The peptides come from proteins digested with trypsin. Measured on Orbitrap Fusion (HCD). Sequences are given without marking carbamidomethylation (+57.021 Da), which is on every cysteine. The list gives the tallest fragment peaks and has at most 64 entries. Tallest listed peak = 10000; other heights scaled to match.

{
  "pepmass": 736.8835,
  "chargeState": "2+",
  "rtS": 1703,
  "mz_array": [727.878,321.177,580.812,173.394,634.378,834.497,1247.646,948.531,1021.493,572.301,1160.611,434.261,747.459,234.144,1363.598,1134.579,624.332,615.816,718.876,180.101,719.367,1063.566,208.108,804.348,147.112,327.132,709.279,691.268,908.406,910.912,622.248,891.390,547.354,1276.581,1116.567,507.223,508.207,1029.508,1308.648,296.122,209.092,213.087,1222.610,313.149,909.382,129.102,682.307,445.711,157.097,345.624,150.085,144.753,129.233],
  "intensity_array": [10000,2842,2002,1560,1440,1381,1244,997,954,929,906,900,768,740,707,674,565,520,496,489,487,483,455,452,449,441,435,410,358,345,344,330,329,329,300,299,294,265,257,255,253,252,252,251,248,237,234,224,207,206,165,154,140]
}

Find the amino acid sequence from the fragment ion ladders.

The precursor m/z of 736.8835 at charge 2+ translates to a neutral mass of 1471.752 Da.

y ladder, starting at 19.018 for water plus a proton, read from the C-terminus:
y1 147.112: +128.094 = K
y2 234.144: +87.032 = S
y3 321.177: +87.033 = S
y4 434.261: +113.084 = L/I
y5 547.354: +113.093 = L/I
y6 634.378: +87.024 = S
y7 747.459: +113.081 = L/I
y8 834.497: +87.038 = S
y9 948.531: +114.034 = N
y10 1063.566: +115.035 = D
y11 1160.611: +97.045 = P
y12 1247.646: +87.035 = S
From the last y ion to the intact peptide (MH+): 225.11 = maybe P + Q; order not shown

From these steps alone: [gap 225.11]SPDNSLSLLSSK. Mass does not tell L from I, so L stands for either.

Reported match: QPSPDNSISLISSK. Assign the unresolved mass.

QP weighs 225.111, for the gap of 225.11.
The whole peptide comes to 1471.752 Da, against 1471.752 measured.

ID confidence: confident, 99%
Assignments: 147.112 [y1], 234.144 [y2], 321.177 [y3], 434.261 [y4], 547.354 [y5], 634.378 [y6], 747.459 [y7], 834.497 [y8], 948.531 [y9], 1063.566 [y10], 1160.611 [y11], 580.812 [y11++], 1247.646 [y12], 624.332 [y12++], 313.149 [b3], 129.102 [y1-H2O], 572.301 [y11-NH3++], 615.816 [y12-NH3++], 208.108 [b2-H2O], 209.092 [b2-NH3], 296.122 [b3-NH3], 507.223 [b5-H2O], 508.207 [b5-NH3], 622.248 [b6-NH3], 709.279 [b7-NH3], 908.406 [b9-H2O], 909.382 [b9-NH3], 1021.493 [b10-H2O], 1134.579 [b11-H2O], 1222.610 [b12-NH3], 1308.648 [b13-H2O], 727.878 [parent-H2O++], 213.087 [internal-PD], 327.132 [internal-PDN]